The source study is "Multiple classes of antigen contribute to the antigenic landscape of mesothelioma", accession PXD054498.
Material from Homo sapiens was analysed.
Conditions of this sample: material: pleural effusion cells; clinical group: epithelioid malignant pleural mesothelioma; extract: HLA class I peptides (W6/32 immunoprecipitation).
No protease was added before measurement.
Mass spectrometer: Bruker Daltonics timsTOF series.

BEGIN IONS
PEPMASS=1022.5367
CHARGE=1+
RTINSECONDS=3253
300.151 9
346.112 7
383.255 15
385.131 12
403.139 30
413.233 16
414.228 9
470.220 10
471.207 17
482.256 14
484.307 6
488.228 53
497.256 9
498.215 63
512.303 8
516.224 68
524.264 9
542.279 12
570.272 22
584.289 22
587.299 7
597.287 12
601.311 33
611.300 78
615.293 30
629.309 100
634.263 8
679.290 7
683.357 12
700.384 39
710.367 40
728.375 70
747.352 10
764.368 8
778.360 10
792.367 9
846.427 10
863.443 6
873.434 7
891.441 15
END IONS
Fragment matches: b3 = 346.112, b4 = 403.139, b5 = 516.224, b6 = 629.309, b7 = 728.375, b8 = 891.441, b4-H2O = 385.131, b5-H2O = 498.215, b6-H2O = 611.300, b7-H2O = 710.367, b8-H2O = 873.434, a5 = 488.228, a6 = 601.311, a7 = 700.384, a8 = 863.443, int. EGL = 300.151, int. GLLV = 383.255, int. EGLL = 413.233
Peptide candidates:
1) SEEGLLVYL: highly likely
2) EASDILYVI: less likely
Modified residues: none; Monoisotopic mass: 1021.5332 Da; Backbone bonds with an ion: 6 of 8; From protein: Ubiquitin-protein ligase E3C (UBE3C, Q15386); Measured neutral mass: 1021.529 Da; Stretches of unproven order: S1-E3